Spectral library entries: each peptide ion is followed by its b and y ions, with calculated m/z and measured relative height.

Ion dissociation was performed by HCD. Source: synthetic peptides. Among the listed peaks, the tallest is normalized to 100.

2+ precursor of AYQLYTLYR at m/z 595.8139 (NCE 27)
956.520,59(y7) 828.461,96(y6) 715.377,100(y5) 639.314,2(b5) 560.295,4(y8++) 552.314,47(y4) 478.764,9(y7++) 476.250,13(b4)
451.266,16(y3) 363.166,54(b3) 358.192,5(y5++) 338.182,17(y2) 235.108,32(b2) 175.119,8(y1)

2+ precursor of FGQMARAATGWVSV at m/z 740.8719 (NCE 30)
1276.625,46(b12) 1177.557,100(b11) 1148.588,17(y11) 1017.548,8(y10) 991.478,74(b10) 946.510,5(y9) 934.456,24(b9) 833.409,27(b8)
762.372,7(b7) 691.334,10(b6) 682.332,6(b13++) 638.816,19(b12++) 589.282,34(b11++) 496.243,9(b10++) 464.196,3(b4) 333.156,20(b3)
304.187,17(y3) 205.118,98(y2) 205.097,5(b2) 118.086,10(y1)

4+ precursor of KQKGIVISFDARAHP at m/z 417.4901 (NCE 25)
900.432,9(y8) 813.400,4(y7) 767.514,4(b7) 707.912,11(b13++) 672.393,1(b12++) 666.332,5(y6) 654.430,13(b6) 641.849,2(y12++)
613.338,2(y11++) 558.824,21(b10++) 556.796,22(y10++) 555.361,12(b5) 551.305,5(y5) 517.963,8(b14+++) 513.619,2(y14+++) 507.262,73(y9++)
472.277,2(b13+++) 470.933,2(y13+++) 450.720,74(y8++) 442.277,2(b4) 427.777,2(b8++) 407.204,9(y7++) 385.256,4(b3) 384.261,6(b7++)
371.533,2(y10+++) 338.510,3(y9+++) 333.670,1(y6++) 327.719,10(b6++) 278.184,5(b5++) 276.156,100(y5++) 257.161,3(b2) 129.090,1(b3+++)
116.071,52(y1)

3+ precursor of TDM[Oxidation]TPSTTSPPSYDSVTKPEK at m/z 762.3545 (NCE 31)
1535.759,3(y14) 1434.711,7(y13) 1347.679,39(y12) 1250.626,27(y11) 1153.573,8(y10) 1066.542,7(y9) 1034.991,1(y19++) 961.473,9(y18++)
938.377,3(b9) 910.949,38(y17++) 903.478,9(y8) 862.423,5(y16++) 818.907,4(y15++) 788.451,12(y7) 768.383,2(y14++) 717.859,10(y13++)
701.419,4(y6) 674.343,100(y12++) 625.817,11(y11++) 602.351,11(y5) 533.774,2(y9++) 501.303,8(y4) 465.165,13(b4) 452.243,1(y8++)
394.729,2(y7++) 373.208,37(y3) 364.117,30(b3) 276.155,2(y2) 217.082,10(b2) 147.113,5(y1)

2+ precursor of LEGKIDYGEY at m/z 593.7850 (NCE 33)
1073.479,18(y9) 1005.489,19(b9) 944.436,47(y8) 876.446,14(b8) 819.425,9(b7) 656.361,10(b6) 541.334,12(b5) 428.250,10(b4)
300.155,2(b3) 243.134,27(b2) 182.081,100(y1)

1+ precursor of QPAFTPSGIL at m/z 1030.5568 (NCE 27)
902.498,7(y9) 899.462,17(b9) 805.445,2(y8) 786.378,4(b8) 734.408,4(y7) 729.357,2(b7) 587.340,26(y6) 545.272,29(b5)
486.292,100(y5) 444.224,6(b4) 302.207,2(y3) 297.156,6(b3) 226.119,3(b2)